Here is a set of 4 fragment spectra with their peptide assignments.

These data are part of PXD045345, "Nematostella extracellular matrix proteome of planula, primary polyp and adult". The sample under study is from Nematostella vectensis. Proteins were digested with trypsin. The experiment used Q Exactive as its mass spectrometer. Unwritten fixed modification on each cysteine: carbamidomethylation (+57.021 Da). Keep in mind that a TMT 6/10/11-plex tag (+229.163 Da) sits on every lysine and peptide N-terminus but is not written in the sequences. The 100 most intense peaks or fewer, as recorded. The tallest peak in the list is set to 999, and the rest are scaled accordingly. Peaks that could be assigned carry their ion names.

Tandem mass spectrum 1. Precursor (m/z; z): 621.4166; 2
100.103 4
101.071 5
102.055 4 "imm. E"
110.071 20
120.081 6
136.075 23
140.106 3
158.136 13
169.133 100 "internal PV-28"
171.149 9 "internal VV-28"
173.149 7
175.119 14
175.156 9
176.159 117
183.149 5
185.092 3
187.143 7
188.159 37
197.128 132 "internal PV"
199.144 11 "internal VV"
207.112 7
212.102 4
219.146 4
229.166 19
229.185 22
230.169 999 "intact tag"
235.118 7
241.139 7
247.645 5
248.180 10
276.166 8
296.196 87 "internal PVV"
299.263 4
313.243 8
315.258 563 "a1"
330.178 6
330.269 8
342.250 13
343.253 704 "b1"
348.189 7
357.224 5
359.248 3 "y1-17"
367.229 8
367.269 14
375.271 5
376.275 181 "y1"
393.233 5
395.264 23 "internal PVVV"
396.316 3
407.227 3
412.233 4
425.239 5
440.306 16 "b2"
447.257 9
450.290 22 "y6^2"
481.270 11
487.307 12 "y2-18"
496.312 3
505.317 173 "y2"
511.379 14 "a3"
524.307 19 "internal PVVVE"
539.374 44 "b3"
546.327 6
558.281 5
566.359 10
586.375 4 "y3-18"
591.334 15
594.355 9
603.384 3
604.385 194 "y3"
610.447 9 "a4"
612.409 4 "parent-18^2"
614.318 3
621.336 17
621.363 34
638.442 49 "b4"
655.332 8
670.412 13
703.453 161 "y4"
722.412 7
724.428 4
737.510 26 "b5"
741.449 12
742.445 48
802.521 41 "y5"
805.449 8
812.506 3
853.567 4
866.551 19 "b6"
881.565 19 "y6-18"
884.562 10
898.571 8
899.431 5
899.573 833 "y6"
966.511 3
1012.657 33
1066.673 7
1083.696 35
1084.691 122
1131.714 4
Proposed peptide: IPVVVEK
Estimated confidence: 99%
Lower-ranked matches: none
Mods: only the fixed ones
Explained intensity: 83%
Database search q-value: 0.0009
Precursor neutral mass: 1240.819 Da
Stretches of unproven order: none

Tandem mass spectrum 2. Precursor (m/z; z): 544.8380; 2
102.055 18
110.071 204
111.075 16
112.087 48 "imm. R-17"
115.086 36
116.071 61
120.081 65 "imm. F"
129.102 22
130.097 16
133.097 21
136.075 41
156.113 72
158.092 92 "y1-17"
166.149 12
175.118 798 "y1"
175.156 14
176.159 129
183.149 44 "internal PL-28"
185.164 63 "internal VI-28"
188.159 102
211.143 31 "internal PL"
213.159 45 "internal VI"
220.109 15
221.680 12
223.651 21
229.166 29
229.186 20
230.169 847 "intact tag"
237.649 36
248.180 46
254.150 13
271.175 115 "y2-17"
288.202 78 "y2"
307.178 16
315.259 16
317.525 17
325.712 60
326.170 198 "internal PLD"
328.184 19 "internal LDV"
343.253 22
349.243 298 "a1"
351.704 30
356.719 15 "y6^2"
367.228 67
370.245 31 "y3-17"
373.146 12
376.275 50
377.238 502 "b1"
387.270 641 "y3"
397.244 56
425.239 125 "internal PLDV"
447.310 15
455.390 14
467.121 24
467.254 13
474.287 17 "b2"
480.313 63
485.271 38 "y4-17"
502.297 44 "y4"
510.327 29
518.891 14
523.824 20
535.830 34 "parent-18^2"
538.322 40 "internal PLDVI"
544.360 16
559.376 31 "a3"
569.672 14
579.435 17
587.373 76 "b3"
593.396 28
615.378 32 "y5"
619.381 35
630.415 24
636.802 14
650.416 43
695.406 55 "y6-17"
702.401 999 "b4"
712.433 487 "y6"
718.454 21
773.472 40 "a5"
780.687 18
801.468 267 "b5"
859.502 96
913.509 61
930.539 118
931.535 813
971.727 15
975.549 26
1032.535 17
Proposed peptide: FPLDVIR
Estimated confidence: 99%
Lower-ranked matches: none
Mods: only the fixed ones
Explained intensity: 68%
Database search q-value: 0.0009
Precursor neutral mass: 1087.661 Da
Stretches of unproven order: none

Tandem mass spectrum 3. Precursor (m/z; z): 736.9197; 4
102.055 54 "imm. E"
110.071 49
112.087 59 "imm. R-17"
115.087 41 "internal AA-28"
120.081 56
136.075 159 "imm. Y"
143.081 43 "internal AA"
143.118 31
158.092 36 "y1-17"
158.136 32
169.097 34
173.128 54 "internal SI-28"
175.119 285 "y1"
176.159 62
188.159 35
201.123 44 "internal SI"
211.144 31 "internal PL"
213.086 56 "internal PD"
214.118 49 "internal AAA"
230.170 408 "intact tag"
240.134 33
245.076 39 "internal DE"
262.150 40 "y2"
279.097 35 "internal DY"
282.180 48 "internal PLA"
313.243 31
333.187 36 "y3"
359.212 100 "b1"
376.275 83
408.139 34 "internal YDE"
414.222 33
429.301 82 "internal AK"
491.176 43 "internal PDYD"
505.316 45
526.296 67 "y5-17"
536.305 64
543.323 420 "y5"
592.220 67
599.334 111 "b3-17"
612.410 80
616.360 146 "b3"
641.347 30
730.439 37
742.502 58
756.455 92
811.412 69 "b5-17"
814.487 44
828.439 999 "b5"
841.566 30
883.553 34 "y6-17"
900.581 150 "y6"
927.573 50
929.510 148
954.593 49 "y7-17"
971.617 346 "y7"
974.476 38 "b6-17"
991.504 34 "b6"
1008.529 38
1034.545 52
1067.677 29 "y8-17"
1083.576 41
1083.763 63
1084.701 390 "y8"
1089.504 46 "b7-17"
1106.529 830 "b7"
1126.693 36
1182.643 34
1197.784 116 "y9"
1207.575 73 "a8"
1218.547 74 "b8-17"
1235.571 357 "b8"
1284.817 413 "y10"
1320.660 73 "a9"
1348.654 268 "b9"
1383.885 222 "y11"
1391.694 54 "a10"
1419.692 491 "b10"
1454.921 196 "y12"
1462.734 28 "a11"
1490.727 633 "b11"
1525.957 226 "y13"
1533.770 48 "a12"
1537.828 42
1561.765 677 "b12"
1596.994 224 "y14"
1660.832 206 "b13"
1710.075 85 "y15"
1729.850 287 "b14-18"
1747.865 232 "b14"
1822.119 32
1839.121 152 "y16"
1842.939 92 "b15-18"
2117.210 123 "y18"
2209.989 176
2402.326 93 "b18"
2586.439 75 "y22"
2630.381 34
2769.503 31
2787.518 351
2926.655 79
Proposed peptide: ETRPDYDELAAAVSIIAKPLASR
Estimated confidence: 99%
Lower-ranked matches: none
Mods: only the fixed ones
Explained intensity: 83%
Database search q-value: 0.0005
Precursor neutral mass: 2943.650 Da
Stretches of unproven order: T2-R3, P4-D5, P19-L20

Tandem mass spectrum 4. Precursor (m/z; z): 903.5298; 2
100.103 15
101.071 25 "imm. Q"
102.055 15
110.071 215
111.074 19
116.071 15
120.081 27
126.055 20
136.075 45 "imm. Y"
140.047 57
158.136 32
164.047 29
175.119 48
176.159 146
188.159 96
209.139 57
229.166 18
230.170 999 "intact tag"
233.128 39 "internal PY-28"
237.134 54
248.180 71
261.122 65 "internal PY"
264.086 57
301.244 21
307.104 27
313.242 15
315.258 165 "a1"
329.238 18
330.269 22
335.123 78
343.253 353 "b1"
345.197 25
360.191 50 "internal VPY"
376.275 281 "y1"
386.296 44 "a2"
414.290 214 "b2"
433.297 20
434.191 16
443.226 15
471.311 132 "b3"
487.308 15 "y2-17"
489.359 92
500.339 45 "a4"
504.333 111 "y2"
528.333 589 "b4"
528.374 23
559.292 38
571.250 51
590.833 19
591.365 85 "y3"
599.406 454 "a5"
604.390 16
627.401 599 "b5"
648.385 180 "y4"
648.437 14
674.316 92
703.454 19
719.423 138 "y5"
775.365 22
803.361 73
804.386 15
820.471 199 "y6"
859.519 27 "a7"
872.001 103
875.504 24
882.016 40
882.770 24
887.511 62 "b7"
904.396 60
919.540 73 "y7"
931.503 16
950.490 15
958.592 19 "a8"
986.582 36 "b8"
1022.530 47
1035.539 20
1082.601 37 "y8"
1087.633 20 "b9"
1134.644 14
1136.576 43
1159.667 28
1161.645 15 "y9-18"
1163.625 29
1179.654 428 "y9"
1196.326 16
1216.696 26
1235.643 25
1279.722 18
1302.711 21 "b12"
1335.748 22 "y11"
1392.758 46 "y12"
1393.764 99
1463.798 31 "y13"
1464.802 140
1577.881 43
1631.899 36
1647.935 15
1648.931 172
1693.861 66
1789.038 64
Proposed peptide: LAGGVPYVTAGSQK
Estimated confidence: 99%
Lower-ranked matches: none
Mods: only the fixed ones
Explained intensity: 66%
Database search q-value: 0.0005
Precursor neutral mass: 1805.045 Da
Stretches of unproven order: none